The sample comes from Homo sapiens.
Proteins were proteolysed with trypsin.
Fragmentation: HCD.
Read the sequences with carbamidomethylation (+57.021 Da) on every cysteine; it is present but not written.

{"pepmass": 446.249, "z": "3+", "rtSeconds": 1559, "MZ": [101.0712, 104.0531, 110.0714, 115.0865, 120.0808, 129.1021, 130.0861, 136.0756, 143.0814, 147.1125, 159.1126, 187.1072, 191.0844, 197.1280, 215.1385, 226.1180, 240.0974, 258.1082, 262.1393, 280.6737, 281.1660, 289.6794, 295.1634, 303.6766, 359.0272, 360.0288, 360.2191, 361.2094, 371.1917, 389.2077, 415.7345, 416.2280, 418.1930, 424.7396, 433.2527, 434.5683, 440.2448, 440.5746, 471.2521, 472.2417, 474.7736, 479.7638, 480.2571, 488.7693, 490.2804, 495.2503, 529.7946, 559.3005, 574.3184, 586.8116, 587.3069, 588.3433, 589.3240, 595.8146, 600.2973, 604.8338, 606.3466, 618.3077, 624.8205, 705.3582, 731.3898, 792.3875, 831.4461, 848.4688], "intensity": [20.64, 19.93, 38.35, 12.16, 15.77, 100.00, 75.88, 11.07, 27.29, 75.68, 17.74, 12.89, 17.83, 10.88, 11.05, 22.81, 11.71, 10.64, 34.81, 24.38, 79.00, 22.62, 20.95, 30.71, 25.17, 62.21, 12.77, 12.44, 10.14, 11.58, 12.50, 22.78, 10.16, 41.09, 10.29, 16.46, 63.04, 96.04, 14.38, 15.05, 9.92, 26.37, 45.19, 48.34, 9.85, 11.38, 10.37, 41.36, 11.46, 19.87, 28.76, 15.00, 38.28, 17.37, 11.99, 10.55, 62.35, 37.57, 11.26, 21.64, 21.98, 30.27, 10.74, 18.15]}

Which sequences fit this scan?
QLRAHLEQVDK, very strong

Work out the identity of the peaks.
{"101.0712": "a1", "110.0714": "imm(H)", "129.1021": "y1-H2O", "130.0861": "y1-NH3", "147.1125": "y1", "240.0974": "EQ-H2O internal", "258.1082": "EQ internal", "262.1393": "y2", "295.1634": "b5-NH3(2+)", "303.6766": "b5(2+)", "360.2191": "b6(2+)", "361.2094": "y3", "371.1917": "LEQ internal", "415.7345": "b7-H2O(2+)", "416.2280": "b7-NH3(2+)", "424.7396": "b7(2+)", "440.2448": "precursor-H2O(3+)", "440.5746": "precursor-NH3(3+)", "471.2521": "y4-H2O", "472.2417": "y4-NH3", "479.7638": "b8-H2O(2+)", "480.2571": "b8-NH3(2+)", "488.7693": "b8(2+)", "529.7946": "b9-NH3(2+)", "586.8116": "b10-H2O(2+)", "587.3069": "b10-NH3(2+)", "589.3240": "b5-NH3", "595.8146": "b10(2+)", "600.2973": "y5-H2O", "604.8338": "y10(2+)", "606.3466": "b5", "618.3077": "y5", "731.3898": "y6", "831.4461": "b7-NH3", "848.4688": "b7"}

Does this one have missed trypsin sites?
Missed after R3; count 1.

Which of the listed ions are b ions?
b5, b6, b7, b8 and b10.

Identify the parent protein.
RING finger protein unkempt homolog (UNK, Q9C0B0), residues 749 to 759.

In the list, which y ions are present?
y1, y2, y3, y5, y6 and y10.